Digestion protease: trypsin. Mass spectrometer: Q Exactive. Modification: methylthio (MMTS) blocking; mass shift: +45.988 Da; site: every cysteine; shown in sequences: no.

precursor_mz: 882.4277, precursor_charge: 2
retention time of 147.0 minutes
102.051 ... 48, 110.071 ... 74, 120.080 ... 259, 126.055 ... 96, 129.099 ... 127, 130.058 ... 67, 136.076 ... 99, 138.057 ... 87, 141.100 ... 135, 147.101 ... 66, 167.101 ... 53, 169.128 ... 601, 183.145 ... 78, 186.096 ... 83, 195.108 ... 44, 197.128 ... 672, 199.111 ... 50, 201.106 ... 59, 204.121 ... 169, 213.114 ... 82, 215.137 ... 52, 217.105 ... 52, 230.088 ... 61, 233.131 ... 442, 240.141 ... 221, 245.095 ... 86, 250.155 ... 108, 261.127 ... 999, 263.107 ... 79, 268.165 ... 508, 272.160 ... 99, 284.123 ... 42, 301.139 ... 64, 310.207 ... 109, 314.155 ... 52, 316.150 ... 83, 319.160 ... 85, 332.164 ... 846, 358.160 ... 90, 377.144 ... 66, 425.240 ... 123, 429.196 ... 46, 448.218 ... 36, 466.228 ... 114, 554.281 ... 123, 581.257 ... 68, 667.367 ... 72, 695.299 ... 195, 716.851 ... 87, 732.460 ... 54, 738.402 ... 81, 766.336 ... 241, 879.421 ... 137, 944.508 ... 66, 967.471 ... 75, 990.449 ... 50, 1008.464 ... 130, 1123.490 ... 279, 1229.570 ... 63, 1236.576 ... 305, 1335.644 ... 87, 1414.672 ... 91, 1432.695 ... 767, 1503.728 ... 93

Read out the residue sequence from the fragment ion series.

Neutral mass 1762.841 Da (precursor m/z 882.4277, 2+).

Reading the y ions from the C-terminus, with water plus a proton (19.018) as the start:
y? 319.160: +300.142 = maybe H + Y, or N + W; order not shown
y? 466.228: +147.068 = F
y? 581.257: +115.029 = D
y? 695.299: +114.042 = N
y? 766.336: +71.037 = A
y? 879.421: +113.085 = L/I
y? 1008.464: +129.043 = E
y? 1123.490: +115.026 = D
y? 1236.576: +113.086 = L/I
y? 1335.644: +99.068 = V
y? 1432.695: +97.051 = P
y? 1503.728: +71.033 = A
Last y ion to whole peptide (MH+): 260.12 = maybe L/I + M(+15.99), or P + Y; order not shown

b series, N-terminal end first, starting from the mass of a proton (1.007):
b2 261.127: +260.120 = maybe L/I + M(+15.99), or P + Y; order not shown
b3 332.164: +71.037 = A

These steps get as far as <gap 260.120>APVLDELANDF<gap 300.142>, leaving the gaps open. L stands for leucine or isoleucine, which have the same mass.

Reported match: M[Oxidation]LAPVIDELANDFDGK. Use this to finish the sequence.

Gap 260.120 -> M[Oxidation]L (260.119)
Gap 300.142 -> DGK (300.143)
Peptide mass: 1762.845 Da (calculated).

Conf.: confident, 99%
Fragment matches: 120.080 F immonium, 197.128 b2-CH4SO, 233.131 a2, 261.127 b2, 268.165 b3-CH4SO, 314.155 b3-H2O, 319.160 y3, 332.164 b3, 358.160 int(IDE), 377.144 int(NDF), 425.240 int(PVID), 429.196 int(DELA), 448.218 y4-H2O, 466.228 y4, 554.281 int(PVIDE), 581.257 y5, 667.367 int(PVIDEL), 695.299 y6, 716.851 y13^2, 766.336 y7, 879.421 y8, 990.449 y9-H2O, 1008.464 y9, 1123.490 y10, 1236.576 y11, 1335.644 y12, 1414.672 y13-H2O, 1432.695 y13, 1503.728 y14